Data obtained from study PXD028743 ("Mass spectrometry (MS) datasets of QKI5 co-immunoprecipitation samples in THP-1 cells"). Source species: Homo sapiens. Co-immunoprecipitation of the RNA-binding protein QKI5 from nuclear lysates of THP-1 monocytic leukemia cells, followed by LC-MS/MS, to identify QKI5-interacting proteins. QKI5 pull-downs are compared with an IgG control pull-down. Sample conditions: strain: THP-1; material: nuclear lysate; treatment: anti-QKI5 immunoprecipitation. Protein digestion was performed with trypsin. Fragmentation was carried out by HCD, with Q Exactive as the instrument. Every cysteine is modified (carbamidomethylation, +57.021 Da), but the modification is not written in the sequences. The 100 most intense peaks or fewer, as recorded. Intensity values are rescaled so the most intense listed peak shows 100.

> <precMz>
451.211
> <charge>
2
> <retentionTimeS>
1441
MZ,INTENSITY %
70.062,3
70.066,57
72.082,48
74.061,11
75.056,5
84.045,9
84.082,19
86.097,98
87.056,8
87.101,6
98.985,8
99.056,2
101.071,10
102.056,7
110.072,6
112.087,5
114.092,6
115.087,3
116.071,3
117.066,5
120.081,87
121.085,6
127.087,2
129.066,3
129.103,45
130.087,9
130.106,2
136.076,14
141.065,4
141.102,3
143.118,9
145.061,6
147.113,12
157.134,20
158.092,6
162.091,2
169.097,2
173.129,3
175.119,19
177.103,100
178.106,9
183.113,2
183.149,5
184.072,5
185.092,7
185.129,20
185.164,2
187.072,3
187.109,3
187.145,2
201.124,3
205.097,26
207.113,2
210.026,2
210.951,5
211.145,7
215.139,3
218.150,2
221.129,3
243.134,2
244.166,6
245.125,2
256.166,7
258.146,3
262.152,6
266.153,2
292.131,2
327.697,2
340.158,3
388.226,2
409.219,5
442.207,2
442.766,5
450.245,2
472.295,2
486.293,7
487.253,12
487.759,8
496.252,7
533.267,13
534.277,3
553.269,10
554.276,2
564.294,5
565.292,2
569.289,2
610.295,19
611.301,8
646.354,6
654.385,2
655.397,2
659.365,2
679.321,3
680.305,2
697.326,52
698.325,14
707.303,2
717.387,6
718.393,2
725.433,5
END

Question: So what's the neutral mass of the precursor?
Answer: 900.407 Da = 2 × (m/z − 1.00728).

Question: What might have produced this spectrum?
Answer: GFSGYNTR
Confidence in the match: very likely

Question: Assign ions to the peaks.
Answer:
mz,ion
175.119,y1
553.269,y4
610.295,y5
697.326,y6
205.097,b2
292.131,b3
158.092,y1-NH3
679.321,y6-H2O
680.305,y6-NH3
340.158,y6-H2O++
177.103,a2
442.207,prec-H2O++
74.061,imm(T)
87.056,imm(N)
112.087,imm(R-NH3)
120.081,imm(F)
136.076,imm(Y)
121.085,imm(F) M+1
178.106,a2 M+1
554.276,y4 M+1
611.301,y5 M+1
698.325,y6 M+1

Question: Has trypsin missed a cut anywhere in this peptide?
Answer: No missed sites.

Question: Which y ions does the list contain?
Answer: y1, y4, y5 and y6.

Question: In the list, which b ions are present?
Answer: b2 and b3.